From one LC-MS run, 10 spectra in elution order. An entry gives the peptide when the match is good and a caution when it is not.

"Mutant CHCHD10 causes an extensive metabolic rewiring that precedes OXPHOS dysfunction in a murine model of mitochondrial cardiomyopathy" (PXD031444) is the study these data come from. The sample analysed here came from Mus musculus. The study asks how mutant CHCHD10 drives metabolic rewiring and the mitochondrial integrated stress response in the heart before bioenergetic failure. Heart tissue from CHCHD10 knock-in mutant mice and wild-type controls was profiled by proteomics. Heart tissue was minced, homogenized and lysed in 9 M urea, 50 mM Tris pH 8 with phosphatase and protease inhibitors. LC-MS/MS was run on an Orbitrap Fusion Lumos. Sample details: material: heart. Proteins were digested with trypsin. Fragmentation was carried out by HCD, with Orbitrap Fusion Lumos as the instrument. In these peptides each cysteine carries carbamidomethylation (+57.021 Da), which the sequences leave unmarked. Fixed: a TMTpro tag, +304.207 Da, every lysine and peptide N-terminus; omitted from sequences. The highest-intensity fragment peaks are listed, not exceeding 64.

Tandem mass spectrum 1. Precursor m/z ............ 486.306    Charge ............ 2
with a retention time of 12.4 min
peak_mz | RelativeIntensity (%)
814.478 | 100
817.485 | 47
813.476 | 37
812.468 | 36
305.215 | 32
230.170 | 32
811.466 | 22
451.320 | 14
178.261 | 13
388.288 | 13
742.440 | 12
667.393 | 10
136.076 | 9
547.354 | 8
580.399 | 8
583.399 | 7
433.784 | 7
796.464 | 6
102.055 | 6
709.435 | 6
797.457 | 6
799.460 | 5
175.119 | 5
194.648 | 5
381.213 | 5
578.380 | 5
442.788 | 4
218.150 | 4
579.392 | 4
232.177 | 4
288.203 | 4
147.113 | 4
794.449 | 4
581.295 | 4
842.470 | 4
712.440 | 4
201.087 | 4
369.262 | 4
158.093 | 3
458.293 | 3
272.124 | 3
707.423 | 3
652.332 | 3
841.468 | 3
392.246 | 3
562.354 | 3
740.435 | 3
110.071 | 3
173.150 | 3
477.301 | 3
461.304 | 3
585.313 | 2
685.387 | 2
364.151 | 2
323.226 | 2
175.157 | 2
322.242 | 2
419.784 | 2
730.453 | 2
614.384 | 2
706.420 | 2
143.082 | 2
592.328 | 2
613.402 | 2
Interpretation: not identified

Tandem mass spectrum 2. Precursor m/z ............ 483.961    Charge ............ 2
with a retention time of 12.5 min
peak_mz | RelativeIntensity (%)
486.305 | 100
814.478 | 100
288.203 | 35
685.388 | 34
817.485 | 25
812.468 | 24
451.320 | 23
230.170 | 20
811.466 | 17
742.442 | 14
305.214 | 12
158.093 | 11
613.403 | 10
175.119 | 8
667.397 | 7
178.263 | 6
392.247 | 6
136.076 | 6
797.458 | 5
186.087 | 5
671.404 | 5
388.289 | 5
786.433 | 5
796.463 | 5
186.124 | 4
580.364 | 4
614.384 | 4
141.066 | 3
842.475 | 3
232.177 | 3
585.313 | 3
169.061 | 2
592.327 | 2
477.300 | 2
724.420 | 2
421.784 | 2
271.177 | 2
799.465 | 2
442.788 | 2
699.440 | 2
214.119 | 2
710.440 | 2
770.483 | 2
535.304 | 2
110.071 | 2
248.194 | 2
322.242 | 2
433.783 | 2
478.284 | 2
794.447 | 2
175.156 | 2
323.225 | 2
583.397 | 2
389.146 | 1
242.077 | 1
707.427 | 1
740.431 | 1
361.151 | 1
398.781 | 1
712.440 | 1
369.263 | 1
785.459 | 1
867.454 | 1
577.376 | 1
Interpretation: unidentified

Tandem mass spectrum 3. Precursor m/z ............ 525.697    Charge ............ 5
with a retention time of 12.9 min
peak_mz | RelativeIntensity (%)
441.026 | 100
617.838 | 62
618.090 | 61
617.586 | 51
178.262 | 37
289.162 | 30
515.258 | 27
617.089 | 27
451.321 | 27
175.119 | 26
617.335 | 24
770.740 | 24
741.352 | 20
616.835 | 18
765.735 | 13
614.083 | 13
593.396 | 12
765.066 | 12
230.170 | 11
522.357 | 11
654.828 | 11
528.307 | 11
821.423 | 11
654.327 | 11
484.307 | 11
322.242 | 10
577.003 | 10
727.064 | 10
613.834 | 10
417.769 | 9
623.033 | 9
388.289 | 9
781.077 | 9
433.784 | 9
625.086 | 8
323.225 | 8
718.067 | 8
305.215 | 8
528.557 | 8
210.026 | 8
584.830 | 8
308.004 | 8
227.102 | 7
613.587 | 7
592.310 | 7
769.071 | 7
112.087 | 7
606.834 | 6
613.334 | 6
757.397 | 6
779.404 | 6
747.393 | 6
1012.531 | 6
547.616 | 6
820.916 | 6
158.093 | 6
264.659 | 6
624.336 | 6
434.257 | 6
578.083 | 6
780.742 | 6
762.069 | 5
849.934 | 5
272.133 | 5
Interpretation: EKTPPRPQGQRPEPENR - very likely
Fragment assignments:
175.119  y1
289.162  y2
515.258  y4
741.352  y6
654.327  y11++
434.257  b1
433.784  b2++
484.307  b3++
158.093  y1-NH3
272.133  y2-NH3
820.916  y14-NH3++
112.087  Imm-R-NH3
305.215  whole tag
654.828  y11++ isotope
821.423  y14-NH3++ isotope

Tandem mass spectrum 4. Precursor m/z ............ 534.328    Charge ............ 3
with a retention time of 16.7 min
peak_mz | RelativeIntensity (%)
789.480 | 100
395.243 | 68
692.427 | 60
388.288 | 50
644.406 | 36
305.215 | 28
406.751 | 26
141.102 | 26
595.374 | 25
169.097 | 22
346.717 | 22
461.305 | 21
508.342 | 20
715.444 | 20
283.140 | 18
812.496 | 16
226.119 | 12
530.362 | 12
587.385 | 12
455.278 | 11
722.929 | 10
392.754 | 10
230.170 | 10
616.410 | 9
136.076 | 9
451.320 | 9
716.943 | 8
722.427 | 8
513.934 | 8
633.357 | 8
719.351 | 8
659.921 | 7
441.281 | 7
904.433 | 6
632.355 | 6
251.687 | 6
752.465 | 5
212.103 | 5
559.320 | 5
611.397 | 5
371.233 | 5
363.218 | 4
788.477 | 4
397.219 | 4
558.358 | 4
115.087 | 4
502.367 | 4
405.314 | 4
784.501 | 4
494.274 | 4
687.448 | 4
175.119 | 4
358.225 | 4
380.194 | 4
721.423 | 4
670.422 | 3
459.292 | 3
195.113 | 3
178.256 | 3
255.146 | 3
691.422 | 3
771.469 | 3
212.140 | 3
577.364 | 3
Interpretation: unknown

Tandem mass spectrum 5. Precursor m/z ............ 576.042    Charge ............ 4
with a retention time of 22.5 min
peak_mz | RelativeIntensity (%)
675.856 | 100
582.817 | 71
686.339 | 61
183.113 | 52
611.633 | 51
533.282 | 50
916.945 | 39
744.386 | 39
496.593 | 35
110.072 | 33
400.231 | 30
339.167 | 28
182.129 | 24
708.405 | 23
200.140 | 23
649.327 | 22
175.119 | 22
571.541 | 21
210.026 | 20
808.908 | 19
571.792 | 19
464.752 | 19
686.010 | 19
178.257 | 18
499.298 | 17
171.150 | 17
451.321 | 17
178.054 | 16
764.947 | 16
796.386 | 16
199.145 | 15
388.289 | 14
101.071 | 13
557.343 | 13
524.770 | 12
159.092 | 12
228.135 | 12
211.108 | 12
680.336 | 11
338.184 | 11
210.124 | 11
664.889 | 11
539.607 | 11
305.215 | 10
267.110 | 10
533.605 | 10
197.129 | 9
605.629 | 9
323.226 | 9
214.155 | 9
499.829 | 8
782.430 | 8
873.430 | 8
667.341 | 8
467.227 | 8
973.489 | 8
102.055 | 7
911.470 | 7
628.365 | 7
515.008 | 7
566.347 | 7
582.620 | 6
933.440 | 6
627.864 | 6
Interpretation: unknown

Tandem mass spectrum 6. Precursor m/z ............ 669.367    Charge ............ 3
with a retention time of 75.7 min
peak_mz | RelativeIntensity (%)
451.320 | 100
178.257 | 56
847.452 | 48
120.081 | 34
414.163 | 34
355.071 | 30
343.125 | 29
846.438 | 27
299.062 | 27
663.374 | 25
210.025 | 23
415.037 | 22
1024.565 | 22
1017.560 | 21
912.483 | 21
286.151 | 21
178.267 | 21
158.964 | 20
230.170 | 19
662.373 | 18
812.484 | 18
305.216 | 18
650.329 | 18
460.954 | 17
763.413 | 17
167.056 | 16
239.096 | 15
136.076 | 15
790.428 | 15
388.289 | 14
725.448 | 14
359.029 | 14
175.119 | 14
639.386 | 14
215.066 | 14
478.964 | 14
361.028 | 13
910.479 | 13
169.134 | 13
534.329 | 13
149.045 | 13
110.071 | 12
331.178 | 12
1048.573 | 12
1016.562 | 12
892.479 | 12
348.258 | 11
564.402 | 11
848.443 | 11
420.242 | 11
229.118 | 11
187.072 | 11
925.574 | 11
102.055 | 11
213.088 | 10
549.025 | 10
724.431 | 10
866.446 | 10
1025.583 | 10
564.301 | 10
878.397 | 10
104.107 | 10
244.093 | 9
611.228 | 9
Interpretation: DIEQTVGLPVTLTCR - likely
Fragment assignments:
175.119  y1
650.329  y5
1016.562  y9
420.242  b1
662.373  b3
790.428  b4
663.374  precursor-H2O+++
102.055  Imm-E
305.216  whole tag

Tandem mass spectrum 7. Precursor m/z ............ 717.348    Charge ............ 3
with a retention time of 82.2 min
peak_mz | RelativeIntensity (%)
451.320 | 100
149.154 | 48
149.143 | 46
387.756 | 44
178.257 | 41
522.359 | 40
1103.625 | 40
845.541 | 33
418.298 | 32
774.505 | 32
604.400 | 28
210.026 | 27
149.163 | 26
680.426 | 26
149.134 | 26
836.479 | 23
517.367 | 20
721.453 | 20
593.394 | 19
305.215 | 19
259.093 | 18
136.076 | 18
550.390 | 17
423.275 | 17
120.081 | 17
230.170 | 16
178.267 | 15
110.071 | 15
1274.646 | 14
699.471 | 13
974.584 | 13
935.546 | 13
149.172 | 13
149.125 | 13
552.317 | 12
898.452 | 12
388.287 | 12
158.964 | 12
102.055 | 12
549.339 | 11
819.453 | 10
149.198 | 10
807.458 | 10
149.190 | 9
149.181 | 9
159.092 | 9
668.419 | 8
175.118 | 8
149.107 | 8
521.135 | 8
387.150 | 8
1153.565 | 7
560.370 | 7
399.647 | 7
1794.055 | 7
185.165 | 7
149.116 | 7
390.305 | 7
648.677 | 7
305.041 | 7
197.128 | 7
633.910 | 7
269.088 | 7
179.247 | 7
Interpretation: no reliable match

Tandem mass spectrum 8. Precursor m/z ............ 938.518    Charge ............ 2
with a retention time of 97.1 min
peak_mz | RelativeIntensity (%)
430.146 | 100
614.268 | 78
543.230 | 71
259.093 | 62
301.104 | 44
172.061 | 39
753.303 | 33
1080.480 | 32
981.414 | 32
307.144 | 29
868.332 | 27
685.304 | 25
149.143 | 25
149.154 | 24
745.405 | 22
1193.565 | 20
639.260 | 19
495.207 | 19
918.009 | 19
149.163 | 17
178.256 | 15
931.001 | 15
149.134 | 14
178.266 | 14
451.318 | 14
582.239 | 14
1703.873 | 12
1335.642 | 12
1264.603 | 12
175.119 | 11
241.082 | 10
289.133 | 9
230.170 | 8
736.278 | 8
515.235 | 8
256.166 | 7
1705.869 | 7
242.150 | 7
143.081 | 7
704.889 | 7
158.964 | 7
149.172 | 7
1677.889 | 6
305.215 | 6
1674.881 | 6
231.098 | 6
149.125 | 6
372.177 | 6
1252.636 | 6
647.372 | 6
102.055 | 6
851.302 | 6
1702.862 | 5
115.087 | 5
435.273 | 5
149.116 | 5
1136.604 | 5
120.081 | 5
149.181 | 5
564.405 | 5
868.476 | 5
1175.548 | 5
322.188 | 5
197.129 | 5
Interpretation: not identified

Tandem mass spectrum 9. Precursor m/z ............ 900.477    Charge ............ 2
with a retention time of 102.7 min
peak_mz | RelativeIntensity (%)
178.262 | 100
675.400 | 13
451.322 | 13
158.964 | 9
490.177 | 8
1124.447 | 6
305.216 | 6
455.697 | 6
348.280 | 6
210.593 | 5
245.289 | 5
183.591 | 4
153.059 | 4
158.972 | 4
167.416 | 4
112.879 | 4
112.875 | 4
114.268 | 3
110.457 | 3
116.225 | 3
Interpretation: unknown

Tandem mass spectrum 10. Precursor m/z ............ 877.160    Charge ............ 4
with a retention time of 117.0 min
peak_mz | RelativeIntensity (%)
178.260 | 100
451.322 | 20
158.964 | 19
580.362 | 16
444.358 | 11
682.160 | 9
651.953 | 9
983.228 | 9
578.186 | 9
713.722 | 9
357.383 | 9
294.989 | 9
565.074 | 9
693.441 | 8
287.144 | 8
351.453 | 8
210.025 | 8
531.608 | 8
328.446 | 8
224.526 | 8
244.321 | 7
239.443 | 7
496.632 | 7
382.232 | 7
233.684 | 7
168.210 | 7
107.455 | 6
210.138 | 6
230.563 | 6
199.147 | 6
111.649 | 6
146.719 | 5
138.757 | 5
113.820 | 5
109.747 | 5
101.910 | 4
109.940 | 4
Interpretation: no reliable match